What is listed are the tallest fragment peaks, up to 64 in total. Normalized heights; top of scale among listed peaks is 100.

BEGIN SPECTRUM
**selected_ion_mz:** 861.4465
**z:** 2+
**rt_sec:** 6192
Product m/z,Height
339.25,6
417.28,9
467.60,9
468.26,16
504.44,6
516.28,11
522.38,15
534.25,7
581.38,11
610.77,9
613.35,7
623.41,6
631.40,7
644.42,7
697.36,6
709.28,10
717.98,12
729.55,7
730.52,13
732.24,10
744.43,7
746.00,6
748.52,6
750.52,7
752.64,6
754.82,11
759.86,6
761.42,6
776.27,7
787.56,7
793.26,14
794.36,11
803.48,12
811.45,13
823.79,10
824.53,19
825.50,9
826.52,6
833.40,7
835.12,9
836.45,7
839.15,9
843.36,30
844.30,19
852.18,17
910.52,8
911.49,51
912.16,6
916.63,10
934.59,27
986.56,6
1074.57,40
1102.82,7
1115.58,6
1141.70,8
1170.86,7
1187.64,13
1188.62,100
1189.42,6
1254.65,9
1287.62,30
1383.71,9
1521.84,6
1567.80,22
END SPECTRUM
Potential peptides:
- SLSFVNYSDQIEAIK(+8.01), probability 99%
PTMs: a heavy SILAC label on K15 | Formula: C71[13C]6H120N16[15N]2O26 | Calculated mass: 1720.8763 Da | Share of listed intensity explained: 50% | Bonds covered: 11 of 14 | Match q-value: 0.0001 | Protein's organism: Staphylococcus aureus | Measured neutral mass: 1720.878 Da
Matched peaks:
1188.62  y(10)
911.49  y(8)
1074.57  y(9)
1287.62  y(11)
1567.80  b(14)
824.53  y(7)
468.26  y(4)
811.45  b(7)
717.98  y(12)++
581.38  y(5)
516.28  b(5)-H2O
825.50  y(7) iso1
1254.65  b(11)
417.28  b(4)-H2O
1383.71  b(12)
1141.70  b(10)
631.40  b(6)-NH3
534.25  b(5)
644.42  y(11)++
761.42  y(13)++
1521.84  y(13)
339.25  y(3)

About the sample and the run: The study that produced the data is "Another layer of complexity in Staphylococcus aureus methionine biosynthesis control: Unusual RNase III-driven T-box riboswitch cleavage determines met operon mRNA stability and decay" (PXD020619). The sample comes from Staphylococcus aureus subsp. aureus str. Newman. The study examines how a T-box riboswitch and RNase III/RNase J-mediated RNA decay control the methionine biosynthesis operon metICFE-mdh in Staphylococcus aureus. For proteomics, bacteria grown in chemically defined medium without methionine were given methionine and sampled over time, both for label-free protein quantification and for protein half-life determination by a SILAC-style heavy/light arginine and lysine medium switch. Enzyme: trypsin. The fragments were produced by CID. MS2 resolution: low (0.5 m/z tolerance).